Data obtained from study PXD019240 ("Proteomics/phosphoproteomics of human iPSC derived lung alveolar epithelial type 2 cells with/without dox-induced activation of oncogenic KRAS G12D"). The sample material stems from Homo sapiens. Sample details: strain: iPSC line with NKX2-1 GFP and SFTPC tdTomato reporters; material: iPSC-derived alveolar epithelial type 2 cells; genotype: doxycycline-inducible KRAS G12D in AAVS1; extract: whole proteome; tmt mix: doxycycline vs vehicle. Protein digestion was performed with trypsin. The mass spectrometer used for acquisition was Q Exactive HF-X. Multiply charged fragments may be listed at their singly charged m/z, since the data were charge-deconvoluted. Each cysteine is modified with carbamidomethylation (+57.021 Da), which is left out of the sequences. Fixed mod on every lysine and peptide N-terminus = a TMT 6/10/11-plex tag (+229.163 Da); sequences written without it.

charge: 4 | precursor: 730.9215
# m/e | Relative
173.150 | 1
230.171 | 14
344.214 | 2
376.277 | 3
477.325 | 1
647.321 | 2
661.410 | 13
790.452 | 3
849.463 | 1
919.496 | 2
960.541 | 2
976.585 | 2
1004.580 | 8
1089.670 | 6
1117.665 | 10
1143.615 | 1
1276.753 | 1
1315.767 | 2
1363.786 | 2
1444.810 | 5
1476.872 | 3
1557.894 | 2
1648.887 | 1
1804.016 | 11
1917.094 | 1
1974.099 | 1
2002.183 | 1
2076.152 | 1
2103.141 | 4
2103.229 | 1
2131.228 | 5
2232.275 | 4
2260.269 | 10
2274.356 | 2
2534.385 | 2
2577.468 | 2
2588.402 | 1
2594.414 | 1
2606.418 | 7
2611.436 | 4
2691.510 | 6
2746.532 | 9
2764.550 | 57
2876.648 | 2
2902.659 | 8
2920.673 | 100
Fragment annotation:
  2920.673 p
  230.171 tag ion
  661.410 y4
  1804.016 y12
  1117.665 b6
  2260.269 b14
  1004.580 b5
  1089.670 a6
  1444.810 b9
  2131.228 b13
  2232.275 a14
  376.277 y1
  1476.872 y9
  790.452 y5
  2274.356 y14
  1363.786 y8
  2577.468 y17
  344.214 b1
  919.496 y6
  647.321 b4
  1315.767 b8
  1557.894 b10
  976.585 a5
  1917.094 y13
  2002.183 b12
  477.325 y2
  2103.229 a13
  1276.753 y7
Ranking:
* NSSEKLPTELSKEEPSTK	high, 99%
PTMs: only the fixed ones
Elemental formula: C116[13C]16H222N26[15N]4O42
Precursor mass error: -0.2 ppm
Share of listed intensity explained: 66%
Protein match: Coilin (COIL, P38432)
Location: 270-287
Precursor neutral mass: 2919.657 Da
Order taken from the database: S2-E4, P7-T8, P15-S16